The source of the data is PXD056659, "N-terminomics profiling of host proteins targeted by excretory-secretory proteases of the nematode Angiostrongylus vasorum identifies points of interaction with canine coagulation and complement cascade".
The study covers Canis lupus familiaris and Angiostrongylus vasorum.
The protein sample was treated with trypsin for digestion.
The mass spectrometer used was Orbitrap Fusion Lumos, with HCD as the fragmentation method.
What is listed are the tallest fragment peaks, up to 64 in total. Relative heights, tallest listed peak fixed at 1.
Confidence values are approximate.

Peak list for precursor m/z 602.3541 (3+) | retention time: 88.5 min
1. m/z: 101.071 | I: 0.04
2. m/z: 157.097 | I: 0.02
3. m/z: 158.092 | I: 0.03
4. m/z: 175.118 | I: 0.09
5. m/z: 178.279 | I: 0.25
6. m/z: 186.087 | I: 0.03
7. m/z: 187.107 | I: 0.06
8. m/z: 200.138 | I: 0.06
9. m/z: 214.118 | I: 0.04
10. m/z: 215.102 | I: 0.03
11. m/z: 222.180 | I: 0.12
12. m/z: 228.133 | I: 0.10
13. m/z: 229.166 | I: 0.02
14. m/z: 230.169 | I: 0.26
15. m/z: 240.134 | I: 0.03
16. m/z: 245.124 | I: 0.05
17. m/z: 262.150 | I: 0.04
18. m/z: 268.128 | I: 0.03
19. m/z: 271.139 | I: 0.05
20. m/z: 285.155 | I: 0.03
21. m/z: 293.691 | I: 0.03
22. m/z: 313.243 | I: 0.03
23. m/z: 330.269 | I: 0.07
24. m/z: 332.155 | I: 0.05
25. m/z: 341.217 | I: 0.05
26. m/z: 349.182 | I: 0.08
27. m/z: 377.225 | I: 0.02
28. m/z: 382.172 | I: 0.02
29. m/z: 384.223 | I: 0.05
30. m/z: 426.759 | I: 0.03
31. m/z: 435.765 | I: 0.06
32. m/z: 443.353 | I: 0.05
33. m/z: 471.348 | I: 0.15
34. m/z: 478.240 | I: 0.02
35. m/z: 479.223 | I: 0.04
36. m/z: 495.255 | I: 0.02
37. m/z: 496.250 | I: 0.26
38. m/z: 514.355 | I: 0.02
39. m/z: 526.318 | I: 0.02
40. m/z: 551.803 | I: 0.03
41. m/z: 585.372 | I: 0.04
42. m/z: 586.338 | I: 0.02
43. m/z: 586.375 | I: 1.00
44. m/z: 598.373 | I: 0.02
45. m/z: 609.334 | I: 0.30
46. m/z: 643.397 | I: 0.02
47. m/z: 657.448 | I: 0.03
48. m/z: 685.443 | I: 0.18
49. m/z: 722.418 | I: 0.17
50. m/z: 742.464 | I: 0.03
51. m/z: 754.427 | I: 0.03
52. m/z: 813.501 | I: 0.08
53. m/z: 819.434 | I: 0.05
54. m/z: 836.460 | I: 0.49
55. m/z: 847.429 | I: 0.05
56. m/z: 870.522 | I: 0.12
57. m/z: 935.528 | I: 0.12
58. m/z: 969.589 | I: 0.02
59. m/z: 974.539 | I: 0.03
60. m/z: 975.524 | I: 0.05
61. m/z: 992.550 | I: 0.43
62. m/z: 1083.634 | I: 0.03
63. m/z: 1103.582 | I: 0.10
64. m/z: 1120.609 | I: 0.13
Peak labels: 175.118: y1+ +R, 262.150: y2+ +S, 349.182: y3+ +S, 496.250: y4+ +F, 609.334: y5+ +L, 722.418: y6+ +L, 836.460: y7+ +N, 935.528: y8+ +V, 992.550: y9+ +G, 1120.609: y10+ +Q, 471.348: b2+ +K(tmt)I, 586.375: b3+ +D, 293.691: b3++, 685.443: b4+ +V, 813.501: b5+ +Q, 870.522: b6+ +G, 435.765: b6++, 969.589: b7+ +V, 1083.634: b8+ +N, 158.092: y1-NH3+, 245.124: y2-NH3+, 332.155: y3-NH3+, 478.240: y4-H2O+, 479.223: y4-NH3+, 819.434: y7-NH3+, 974.539: y9-H2O+, 975.524: y9-NH3+, 1103.582: y10-NH3+, 551.803: y10-H2O++, 426.759: b6-H2O++, 330.269: a1+, 443.353: a2+, 657.448: a4+, 157.097: int GV, 186.087: int QG, 187.107: int DV-CO, 200.138: int VQ-CO, 214.118: int VN, 215.102: int DV, 228.133: int VQ, 271.139: int GVN, 285.155: int VQG, 341.217: int NLL, 384.223: int VQGV, 101.071: imm(Q), 230.169: intact tag
Possible identities:
  K(tmt)IDVQGVNLLFSSR: 85%
  (tmt)-KIDVQGVNLLFSSR: 15%
Same sequence; the site is what is uncertain.
Modifications: a TMT 6/10/11-plex tag on K1; Chemical formula: C78[13C]4H138N21[15N]O23; Error: -0.3 ppm; Intensity explained: 87%; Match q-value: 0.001; Order not shown by the fragments: K1-I2